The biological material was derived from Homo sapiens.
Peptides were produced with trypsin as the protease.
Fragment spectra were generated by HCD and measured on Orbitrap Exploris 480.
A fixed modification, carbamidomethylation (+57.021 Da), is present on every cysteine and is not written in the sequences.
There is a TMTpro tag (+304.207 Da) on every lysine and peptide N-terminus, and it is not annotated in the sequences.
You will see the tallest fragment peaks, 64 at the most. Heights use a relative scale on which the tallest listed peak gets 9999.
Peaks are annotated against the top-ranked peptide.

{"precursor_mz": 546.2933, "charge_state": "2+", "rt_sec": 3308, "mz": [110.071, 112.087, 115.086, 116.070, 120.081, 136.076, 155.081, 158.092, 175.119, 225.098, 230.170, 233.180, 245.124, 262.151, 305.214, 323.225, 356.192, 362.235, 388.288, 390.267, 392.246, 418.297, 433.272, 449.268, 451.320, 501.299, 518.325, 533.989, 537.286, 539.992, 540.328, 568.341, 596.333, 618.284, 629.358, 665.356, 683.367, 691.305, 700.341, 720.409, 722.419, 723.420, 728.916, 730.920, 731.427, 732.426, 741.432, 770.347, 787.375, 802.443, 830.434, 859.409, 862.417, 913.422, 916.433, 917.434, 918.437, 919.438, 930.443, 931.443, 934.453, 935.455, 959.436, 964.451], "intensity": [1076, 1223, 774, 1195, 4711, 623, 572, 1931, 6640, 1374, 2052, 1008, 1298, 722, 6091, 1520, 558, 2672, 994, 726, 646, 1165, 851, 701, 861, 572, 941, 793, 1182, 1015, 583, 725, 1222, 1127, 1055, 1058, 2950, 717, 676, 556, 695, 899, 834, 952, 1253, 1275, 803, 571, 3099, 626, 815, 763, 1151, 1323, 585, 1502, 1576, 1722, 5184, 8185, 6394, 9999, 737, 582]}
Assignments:
mz,ion
175.119,y1
305.214,intact tag
120.081,Imm-F
683.367,b4
158.092,y1-17
245.124,y2-17
112.087,Imm-R-17
596.333,b3
537.286,prec-18^2
665.356,b4-18
830.434,b5
568.341,a3
262.151,y2
449.268,b2
700.341,y6
392.246,b1
802.443,a5
Rank 1: SGFSFSR
Est. probability: 0.99
Next best: none close
PTMs: only the fixed ones
Formula: C43[13C]7H75N11[15N]2O14
Intensity explained: 31%
Residues whose order the peaks leave open: none